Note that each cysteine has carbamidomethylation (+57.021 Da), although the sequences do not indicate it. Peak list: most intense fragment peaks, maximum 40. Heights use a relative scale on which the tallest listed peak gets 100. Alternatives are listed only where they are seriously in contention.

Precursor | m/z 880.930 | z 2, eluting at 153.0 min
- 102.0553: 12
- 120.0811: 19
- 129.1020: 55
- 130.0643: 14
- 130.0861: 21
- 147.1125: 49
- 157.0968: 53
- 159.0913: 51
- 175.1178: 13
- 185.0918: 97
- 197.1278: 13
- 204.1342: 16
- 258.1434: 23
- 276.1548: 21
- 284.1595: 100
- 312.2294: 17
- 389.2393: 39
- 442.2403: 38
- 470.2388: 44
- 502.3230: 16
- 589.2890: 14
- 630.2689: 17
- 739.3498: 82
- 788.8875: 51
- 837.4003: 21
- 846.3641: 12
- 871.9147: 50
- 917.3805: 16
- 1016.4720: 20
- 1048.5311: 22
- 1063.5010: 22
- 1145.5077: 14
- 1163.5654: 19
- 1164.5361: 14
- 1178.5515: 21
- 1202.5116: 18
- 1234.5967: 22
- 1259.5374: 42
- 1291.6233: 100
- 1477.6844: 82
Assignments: 284.16 = b3, 1291.62 = y11, 185.09 = b2, 1477.68 = y12, 739.35 = y12++, 129.10 = y1-H2O, 157.10 = a2, 788.89 = y13++, 159.09 = Imm-W, 871.91 = precursor-H2O++, 147.11 = y1, 470.24 = b4, 1259.54 = b11, 389.24 = y3, 258.14 = y2-H2O, 1234.60 = y10, 1048.53 = y8, 276.15 = y2, 130.09 = y1-NH3, 1163.57 = y9, 630.27 = b11++, 502.32 = y4, 197.13 = int. PV, 102.06 = Imm-E
Rank 1: SPVWGADKCEELLEK
Estimated probability: 99%
Modified residues: only the fixed ones; Chemical formula: C77H121N19O26S; Calculated mass: 1759.8451 Da; Share of listed intensity explained: 79%; Bond coverage: 10 of 14; From protein: Core histone macro-H2A.1 (MACROH2A1, O75367); Position in protein: 275-289; Measured neutral mass: 1759.845 Da; Order not fixed by the main ion series: S1-P2, K8-E11

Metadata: Taxonomy: Homo sapiens. Sample details: fraction: 10. Fragmentation type: HCD.